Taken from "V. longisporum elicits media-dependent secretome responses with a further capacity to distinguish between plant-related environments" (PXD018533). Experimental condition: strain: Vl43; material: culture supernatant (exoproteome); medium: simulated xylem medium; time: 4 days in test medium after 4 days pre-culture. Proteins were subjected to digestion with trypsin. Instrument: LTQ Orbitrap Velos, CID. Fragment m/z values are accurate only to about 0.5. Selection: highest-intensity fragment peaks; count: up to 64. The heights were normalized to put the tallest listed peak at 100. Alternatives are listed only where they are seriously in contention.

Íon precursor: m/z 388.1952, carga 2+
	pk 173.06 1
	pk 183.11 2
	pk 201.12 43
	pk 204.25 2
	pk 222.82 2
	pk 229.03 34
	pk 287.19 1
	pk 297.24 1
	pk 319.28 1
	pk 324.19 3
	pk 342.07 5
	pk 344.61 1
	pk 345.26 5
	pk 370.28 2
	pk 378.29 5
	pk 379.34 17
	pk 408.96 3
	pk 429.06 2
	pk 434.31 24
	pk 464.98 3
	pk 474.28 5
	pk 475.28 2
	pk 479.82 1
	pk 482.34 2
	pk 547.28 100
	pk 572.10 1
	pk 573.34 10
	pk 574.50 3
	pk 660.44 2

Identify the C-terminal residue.
Residue: lysine (K).

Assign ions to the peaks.
201.12 (a2+) | 204.25 (y2+) | 229.03 (b2+) | 319.28 (y3+) | 324.19 (b3-H2O+) | 379.34 (parent-H2O++) | 434.31 (y4+) | 547.28 (y5+)

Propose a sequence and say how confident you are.
#1 DLLDDGK [0.99]

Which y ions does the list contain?
y2, y3, y4 and y5.